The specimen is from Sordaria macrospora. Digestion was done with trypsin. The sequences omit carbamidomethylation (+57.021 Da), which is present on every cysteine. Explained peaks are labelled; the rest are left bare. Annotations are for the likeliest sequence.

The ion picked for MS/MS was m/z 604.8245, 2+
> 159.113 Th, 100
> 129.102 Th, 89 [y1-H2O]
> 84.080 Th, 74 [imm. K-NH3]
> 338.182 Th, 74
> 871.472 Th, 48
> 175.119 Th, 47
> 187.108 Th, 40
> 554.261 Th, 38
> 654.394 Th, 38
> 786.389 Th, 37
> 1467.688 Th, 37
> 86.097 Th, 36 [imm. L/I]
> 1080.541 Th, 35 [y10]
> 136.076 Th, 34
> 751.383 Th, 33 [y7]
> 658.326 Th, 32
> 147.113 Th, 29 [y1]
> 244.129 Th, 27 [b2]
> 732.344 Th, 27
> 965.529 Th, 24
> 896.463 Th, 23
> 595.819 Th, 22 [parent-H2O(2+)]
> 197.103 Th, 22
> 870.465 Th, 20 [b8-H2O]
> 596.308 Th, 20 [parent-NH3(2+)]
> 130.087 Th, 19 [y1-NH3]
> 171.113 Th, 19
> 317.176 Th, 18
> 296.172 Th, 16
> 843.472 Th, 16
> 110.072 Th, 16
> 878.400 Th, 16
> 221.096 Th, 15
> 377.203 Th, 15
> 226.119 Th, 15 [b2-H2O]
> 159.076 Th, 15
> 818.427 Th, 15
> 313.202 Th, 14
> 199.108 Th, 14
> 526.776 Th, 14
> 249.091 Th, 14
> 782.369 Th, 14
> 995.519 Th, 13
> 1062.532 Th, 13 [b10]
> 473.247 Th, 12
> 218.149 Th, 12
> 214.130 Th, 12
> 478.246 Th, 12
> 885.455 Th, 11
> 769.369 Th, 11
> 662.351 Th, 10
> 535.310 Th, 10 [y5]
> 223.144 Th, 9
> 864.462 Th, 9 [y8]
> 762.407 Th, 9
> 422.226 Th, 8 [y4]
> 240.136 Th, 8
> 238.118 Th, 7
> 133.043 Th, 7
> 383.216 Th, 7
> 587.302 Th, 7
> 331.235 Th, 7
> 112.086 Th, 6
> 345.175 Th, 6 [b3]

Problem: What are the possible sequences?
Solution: KDTLSELTSSK
ID confidence: secure, 99%
Other possibilities: none

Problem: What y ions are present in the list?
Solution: y1, y4, y5, y7, y8 and y10.

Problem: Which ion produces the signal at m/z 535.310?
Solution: The peak at m/z 535.310 is assigned to y5, which represents the last 5 residues (LTSSK), charge 1+.

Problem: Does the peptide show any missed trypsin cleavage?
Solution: 1 skipped, after K1.